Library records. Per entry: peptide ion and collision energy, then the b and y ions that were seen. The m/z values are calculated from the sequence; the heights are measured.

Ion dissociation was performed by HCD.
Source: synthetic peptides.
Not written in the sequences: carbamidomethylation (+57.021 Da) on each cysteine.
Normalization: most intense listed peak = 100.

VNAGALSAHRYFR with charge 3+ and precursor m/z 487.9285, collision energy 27
175.119 2 y1
214.119 19 b2
285.156 4 b3
389.709 1 y5^2
425.228 1 y6^2
468.744 10 y7^2
485.251 1 y3
525.286 22 y8^2
560.804 16 y9^2
589.315 50 y10^2
624.833 100 y11^2
681.855 64 y12^2

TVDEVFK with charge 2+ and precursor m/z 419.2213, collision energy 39
147.113 87 y1
201.123 36 b2
294.181 100 y2
316.150 12 b3
393.250 14 y3
522.292 9 y4
637.319 21 y5
736.388 1 y6

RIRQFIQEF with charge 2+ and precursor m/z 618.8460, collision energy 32
166.086 56 y1
277.680 6 b4^2
295.129 7 y2
351.214 16 b5^2
407.756 17 b6^2
423.187 10 y3
426.294 8 b3
471.785 47 b7^2
536.307 100 b8^2
554.352 4 b4
701.421 3 b5
811.398 3 y6
814.505 5 b6
967.500 6 y7
1080.584 9 y8

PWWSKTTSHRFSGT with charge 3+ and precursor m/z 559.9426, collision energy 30
120.066 8 y1
177.087 1 y2
284.139 48 b2
352.677 4 y6^2
393.700 1 b6^2
396.193 3 y7^2
411.187 1 y4
444.224 1 b7^2
446.717 3 y8^2
470.219 5 b3
497.241 5 y9^2
556.270 2 b9^2
557.251 2 b4
561.289 12 y10^2
567.289 8 y5
604.805 28 y11^2
634.320 3 b10^2
685.346 2 b5
697.844 100 y12^2
704.347 11 y6
751.370 2 b12^2
779.881 4 b13^2
790.884 54 y13^2
791.379 59 y7
892.427 12 y8
993.475 13 y9
1121.570 2 y10
1208.602 5 y11